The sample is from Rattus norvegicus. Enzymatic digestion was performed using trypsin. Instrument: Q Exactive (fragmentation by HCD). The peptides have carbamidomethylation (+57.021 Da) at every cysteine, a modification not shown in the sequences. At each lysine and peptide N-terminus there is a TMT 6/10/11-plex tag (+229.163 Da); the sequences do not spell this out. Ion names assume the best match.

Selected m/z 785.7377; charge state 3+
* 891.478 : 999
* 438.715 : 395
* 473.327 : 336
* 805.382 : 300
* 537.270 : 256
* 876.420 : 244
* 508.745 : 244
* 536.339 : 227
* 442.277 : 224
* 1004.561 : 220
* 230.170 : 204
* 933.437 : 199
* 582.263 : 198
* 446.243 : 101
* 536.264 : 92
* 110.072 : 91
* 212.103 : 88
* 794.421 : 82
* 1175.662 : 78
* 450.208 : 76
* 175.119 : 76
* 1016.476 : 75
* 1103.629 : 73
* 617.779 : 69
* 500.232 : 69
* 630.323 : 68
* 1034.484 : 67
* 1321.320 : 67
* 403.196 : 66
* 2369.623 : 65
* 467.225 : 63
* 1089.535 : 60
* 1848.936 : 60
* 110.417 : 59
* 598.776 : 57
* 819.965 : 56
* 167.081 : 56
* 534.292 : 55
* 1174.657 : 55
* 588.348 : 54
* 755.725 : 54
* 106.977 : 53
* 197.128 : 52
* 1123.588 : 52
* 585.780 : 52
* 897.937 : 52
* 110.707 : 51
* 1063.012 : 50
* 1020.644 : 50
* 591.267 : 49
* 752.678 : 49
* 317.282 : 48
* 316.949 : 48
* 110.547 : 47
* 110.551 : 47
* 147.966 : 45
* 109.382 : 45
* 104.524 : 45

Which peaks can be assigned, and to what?
175.119 (y1) | 442.277 (y4) | 794.421 (y8) | 891.478 (y9) | 446.243 (y9(2+)) | 1004.561 (y10) | 1103.629 (y11) | 1174.657 (y12) | 537.270 (b2) | 805.382 (b5) | 876.420 (b6) | 933.437 (b7) | 1034.484 (b8) | 1016.476 (b8-H2O) | 197.128 (int PV) | 450.208 (int PSGAH) | 110.072 (H immonium) | 230.170 (cleaved tag) | 1175.662 (y12+i)

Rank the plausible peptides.
FCPGNAGTM(ox)AVLPSGAHPVAR
Match confidence: 0.99
Not ruled out: none in contention

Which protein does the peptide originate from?
L antigen family member 3 (Lage3, A6KRQ5), residues 22 to 42.

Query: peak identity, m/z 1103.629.
m/z 1103.629, ion y11, the last 11 residues (VLPSGAHPVAR), charge 1+.

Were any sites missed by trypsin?
None present.